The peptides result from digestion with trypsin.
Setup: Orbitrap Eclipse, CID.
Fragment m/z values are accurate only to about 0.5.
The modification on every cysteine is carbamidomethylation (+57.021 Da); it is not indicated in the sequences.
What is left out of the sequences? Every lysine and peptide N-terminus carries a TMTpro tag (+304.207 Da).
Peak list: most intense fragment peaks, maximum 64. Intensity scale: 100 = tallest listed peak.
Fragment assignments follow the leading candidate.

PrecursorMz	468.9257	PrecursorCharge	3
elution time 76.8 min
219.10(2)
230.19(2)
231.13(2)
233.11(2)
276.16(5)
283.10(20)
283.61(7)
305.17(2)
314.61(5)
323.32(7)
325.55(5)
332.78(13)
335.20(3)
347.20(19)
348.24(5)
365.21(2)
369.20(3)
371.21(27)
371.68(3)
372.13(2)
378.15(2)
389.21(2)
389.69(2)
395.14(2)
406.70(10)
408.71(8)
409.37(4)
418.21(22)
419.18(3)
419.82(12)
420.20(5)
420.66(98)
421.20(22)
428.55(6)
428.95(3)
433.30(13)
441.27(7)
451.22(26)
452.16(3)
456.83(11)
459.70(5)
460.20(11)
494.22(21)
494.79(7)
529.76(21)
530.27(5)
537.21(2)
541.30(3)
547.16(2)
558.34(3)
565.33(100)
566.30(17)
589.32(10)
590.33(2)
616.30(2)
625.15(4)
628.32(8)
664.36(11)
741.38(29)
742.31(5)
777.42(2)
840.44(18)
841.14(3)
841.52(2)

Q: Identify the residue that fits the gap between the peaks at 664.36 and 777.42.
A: The step is 113.06; leucine or isoleucine (L/I) has residue mass 113.08 and matches it.

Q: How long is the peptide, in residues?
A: Its length is 9 residues.

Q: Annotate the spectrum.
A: 276.16: y2 +TR, 347.20: y3 +A, 418.21: y4 +A, 283.10: y5++ +F, 664.36: y6 +V, 332.78: y6++, 777.42: y7 +L, 389.21: y7++, 628.32: b2 +YC, 741.38: b3 +L, 371.21: b3++, 840.44: b4 +V, 420.66: b4++, 494.22: b5++ +F, 529.76: b6++ +A, 460.20: y8-H2O++, 565.33: y5 or b7++, 419.18: y4 13C, 742.31: b3 13C

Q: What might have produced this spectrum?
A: YCLVFAATR
Assignment confidence: 0.99

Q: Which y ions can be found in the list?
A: y2, y3, y4, y5, y6 and y7.

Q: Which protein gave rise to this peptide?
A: D-alanyl-D-alanine carboxypeptidase (KY5_4136c, A0A291QCF1), residues 256 to 264; it is shared, with other genes numbering 1.

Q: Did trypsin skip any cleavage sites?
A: None were missed.

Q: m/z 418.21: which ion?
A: Identity of m/z 418.21: y4 - the last 4 residues (AATR), charge 1+.